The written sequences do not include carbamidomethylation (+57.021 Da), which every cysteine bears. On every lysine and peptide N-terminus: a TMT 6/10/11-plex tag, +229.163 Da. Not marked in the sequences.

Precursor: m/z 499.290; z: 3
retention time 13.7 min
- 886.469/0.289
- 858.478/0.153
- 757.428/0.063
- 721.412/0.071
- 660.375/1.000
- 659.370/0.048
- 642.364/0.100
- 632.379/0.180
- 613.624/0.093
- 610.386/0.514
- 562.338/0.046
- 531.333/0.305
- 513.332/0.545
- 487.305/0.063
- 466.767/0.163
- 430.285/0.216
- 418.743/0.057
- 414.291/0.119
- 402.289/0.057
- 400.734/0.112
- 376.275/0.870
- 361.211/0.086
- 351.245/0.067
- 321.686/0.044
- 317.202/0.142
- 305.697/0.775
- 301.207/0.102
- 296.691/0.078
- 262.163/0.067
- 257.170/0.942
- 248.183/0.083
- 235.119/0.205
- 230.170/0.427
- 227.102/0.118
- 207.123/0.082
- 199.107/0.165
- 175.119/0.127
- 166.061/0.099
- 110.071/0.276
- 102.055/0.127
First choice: SLTEPEPHK
Confidence in the match: firm, 99%
Other contenders: n/a
Formula: C61[13C]8H112N14[15N]2O20; Matched intensity: 86%; Backbone bonds with an ion: 8 of 8; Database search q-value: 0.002; From protein: Complement factor D (CFD, A0A8V1A987); Protein positions: 259-267; Organism: Gallus gallus; Precursor neutral mass: 1494.848 Da; Specificity: one end was not made by the enzyme; Order not shown by the fragments: none
Annotation: immonium E at 102.055, immonium H at 110.071, int. EP-28 at 199.107, int. PH-28 at 207.123, int. EP at 227.102, intact tag at 230.170, int. PH at 235.119, y2^2 at 257.170, y3^2 at 305.697, b1 at 317.202, y4-18^2 at 361.211, y1 at 376.275, a2 at 402.289, y5^2 at 418.743, b2 at 430.285, y2 at 513.332, b3 at 531.333, y3 at 610.386, a4 at 632.379, b4-18 at 642.364, b4 at 660.375, y4-18 at 721.412, b5 at 757.428, a6 at 858.478, b6 at 886.469

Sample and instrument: The sample was sourced from Gallus gallus. Experimental condition: strain: specific-pathogen-free chicken; material: bursa of Fabricius; fraction: 5. Proteins were cut into peptides with trypsin. Spectra were recorded on Q Exactive Plus using HCD fragmentation.